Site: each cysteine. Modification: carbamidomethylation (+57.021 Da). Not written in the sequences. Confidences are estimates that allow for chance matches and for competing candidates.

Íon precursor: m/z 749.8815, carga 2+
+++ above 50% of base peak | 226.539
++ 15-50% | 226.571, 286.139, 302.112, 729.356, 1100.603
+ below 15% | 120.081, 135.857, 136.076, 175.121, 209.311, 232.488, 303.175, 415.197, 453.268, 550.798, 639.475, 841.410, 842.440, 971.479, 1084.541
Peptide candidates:
1. DWLIELPVDDQR, probability 0.99
Molecular formula: C67H103N17O22 | Mass error: +1.4 ppm | Matched intensity: 25% | Backbone bonds with an ion: 7 of 11 | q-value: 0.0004 | Protein match: amidase (FOMPIDRAFT_1133016, S8DR45) | Order not fixed by the main ion series: D1-W2, P7-D10
Annotated peaks:
m/z 302.112: b2
m/z 729.356: y6
m/z 971.479: y8
m/z 842.440: y7
m/z 415.197: b3
m/z 303.175: y2
m/z 453.268: int IELP
m/z 175.121: y1

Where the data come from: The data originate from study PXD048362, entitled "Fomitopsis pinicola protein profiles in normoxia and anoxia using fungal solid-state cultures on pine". Species of origin: Fomitopsis pinicola. Enzymatic digestion was performed using trypsin. Recorded on Orbitrap Exploris 480.